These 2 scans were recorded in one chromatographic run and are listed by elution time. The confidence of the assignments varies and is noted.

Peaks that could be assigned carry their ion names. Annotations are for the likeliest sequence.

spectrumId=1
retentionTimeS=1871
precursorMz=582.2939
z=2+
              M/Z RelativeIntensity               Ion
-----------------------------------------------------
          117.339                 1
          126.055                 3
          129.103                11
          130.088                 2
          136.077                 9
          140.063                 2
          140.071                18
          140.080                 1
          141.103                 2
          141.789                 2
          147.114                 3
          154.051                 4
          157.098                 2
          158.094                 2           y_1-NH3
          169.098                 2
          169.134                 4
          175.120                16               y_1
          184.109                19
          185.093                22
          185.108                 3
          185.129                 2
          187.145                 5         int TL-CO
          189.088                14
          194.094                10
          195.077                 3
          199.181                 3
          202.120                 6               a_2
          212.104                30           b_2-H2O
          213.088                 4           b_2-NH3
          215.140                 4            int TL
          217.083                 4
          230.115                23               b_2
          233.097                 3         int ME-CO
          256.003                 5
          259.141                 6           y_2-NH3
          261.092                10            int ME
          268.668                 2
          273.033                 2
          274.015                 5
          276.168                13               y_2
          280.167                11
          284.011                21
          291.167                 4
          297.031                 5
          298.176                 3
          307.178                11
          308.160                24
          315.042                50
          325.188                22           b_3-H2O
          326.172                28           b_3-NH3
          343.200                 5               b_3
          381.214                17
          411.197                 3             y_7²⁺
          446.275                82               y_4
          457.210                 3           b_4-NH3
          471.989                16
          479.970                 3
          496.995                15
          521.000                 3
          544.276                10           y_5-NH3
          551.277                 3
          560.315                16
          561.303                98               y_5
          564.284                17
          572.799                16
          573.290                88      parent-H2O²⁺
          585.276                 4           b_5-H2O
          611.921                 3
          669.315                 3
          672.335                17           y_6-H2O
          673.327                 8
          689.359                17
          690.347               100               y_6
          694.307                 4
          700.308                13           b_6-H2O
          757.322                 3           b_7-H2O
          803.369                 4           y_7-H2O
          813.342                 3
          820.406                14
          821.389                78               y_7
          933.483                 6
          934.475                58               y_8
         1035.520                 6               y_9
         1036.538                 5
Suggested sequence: QTLMEN(+0.98)GITR (0.99)
Protein's organism: Homo sapiens
Order not fixed by the main ion series: G7-I8

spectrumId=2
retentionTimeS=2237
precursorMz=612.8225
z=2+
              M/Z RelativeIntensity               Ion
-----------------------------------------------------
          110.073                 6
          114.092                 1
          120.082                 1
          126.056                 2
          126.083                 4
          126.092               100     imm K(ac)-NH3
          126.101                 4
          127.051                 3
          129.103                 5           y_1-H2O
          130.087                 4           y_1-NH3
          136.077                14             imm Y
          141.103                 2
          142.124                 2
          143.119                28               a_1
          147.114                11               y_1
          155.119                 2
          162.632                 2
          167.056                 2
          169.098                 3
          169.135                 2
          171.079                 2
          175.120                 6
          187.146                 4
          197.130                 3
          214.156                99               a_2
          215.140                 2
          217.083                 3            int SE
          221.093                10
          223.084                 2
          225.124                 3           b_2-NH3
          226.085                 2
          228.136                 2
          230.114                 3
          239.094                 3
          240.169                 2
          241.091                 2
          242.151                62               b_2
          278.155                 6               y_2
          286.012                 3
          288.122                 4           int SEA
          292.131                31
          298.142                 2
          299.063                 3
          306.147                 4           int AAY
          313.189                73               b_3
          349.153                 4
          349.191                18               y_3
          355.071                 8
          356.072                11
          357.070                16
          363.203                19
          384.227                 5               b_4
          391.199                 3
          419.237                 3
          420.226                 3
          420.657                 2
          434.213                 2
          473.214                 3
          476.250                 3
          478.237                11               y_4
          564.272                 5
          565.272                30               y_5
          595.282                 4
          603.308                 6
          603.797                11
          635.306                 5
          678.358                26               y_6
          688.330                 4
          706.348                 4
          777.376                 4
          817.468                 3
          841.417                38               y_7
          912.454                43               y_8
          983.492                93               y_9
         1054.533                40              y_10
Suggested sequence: K(+42.01)AAAYLSEAMK (0.50) or (+42.01)-KAAAYLSEAMK (0.45)
Protein's organism: Homo sapiens

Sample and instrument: The analysed material came from Homo sapiens. The peptides result from digestion with trypsin. For these spectra the fragmentation method was HCD.